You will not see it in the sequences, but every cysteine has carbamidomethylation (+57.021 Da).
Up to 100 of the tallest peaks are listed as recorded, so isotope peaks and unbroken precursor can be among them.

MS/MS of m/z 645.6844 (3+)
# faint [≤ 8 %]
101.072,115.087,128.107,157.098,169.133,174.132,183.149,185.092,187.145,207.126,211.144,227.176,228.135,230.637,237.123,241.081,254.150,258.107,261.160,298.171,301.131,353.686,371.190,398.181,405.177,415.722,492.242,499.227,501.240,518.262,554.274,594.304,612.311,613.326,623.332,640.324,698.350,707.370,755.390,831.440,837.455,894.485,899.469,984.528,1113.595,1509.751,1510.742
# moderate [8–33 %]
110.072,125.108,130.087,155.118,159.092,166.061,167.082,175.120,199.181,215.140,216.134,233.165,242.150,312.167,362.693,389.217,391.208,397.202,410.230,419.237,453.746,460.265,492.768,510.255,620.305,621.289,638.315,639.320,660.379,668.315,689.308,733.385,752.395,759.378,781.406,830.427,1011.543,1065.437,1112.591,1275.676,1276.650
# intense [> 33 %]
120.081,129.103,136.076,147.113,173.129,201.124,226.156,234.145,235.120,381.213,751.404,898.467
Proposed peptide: LSPKPHYTLFLQEFSK
Match probability: 0.99
Mods: none
Molecular formula: C93H139N21O24
Source protein: Eukaryotic translation initiation factor 3 subunit J (hcr-1, Q7S931)
Position in protein: 184-199
Taxon: Neurospora crassa
Neutral mass: 1934.031 Da
Order not fixed by the main ion series: L1-S2, P5-H6
Fragment ions: 101.072: imm Q; 110.072: imm H; 120.081: imm F; 129.103: y1-H2O; 130.087: y1-NH3; 136.076: imm Y; 147.113: y1; 157.098: internal SP-CO; 167.082: internal SP-H2O; 173.129: a2; 174.132: a2 13C; 185.092: internal SP; 187.145: internal TL-CO; 201.124: b2; 207.126: internal PH-CO; 215.140: internal TL; 216.134: y2-H2O; 226.156: internal PK; 233.165: internal LF-CO; 234.145: y2; 235.120: internal PH; 242.150: internal LQ; 258.107: internal QE; 261.160: internal LF; 298.171: b3; 301.131: internal HY; 371.190: internal LQE; 381.213: y3; 389.217: internal FLQ; 398.181: internal PHY; 405.177: internal QEF; 453.746: b8-H2O++; 460.265: internal PKPH; 492.242: y4-H2O; 499.227: internal PHYT; 510.255: y4; 518.262: internal FLQE; 612.311: internal PHYTL; 620.305: y5-H2O; 621.289: y5-NH3; 623.332: internal PKPHY; 638.315: y5; 639.320: y5 13C; 660.379: b6; 698.350: y11-NH3++; 733.385: y6-H2O; 751.404: y6; 755.390: y12++; 759.378: internal PHYTLF; 898.467: y7; 899.469: y7 13C; 1011.543: y8; 1112.591: y9; 1113.595: y9 13C; 1275.676: y10; 1509.751: y12; 1510.742: y12 13C

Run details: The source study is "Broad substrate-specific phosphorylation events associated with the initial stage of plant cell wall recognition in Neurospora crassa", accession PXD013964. The sample analysed here came from Neurospora crassa. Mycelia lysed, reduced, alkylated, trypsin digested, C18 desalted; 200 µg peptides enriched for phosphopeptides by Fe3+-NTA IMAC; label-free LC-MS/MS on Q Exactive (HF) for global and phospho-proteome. Conditions of this sample: strain: FGSC 2489; genotype: wild type; medium: Vogel's salts, pre-grown on 2% sucrose; treatment: cellobiose; dose: 0.5%; time: 2 minute. Protease for the digest: trypsin.